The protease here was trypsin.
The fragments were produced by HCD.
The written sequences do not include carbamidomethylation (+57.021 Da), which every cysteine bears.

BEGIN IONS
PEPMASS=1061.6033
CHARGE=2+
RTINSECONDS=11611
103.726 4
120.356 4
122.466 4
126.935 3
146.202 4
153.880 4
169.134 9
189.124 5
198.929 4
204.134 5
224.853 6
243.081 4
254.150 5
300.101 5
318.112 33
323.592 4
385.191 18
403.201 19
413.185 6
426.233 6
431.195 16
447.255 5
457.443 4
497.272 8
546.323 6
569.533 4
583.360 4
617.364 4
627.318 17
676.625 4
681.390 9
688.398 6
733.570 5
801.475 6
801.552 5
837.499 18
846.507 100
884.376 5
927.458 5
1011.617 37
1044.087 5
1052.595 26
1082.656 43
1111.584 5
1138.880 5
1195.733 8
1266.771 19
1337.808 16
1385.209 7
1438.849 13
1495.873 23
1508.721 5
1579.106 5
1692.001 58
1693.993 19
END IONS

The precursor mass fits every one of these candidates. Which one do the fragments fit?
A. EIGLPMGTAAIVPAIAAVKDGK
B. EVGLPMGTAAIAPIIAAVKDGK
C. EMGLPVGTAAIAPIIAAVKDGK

C. b and y ions that find a matching peak: 6 for A, 16 for B and 20 for C.

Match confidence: 99%
Assignments: 846.51 (y18++), 1692.00 (y18+), 1082.66 (y11+), 1011.62 (y10+), 318.11 (b3+), 1052.60 (parent-H2O++), 1495.87 (y16+), 403.20 (a4+), 1266.77 (y13+), 837.50 (y18-H2O++), 627.32 (b6+), 431.20 (b4+), 1337.81 (y14+), 1438.85 (y15+), 1195.73 (y12+), 497.27 (int. PVGTAA), 688.40 (y7+), 413.19 (b4-H2O+), 426.23 (int. PVGTA), 546.32 (y5+), 801.48 (y8+), 447.26 (y4+), 927.46 (b10+), 300.10 (b3-H2O+), 1111.58 (b12+), 254.15 (int. PVG), 204.13 (y2+), 243.08 (b2-H2O+), 617.36 (y6+)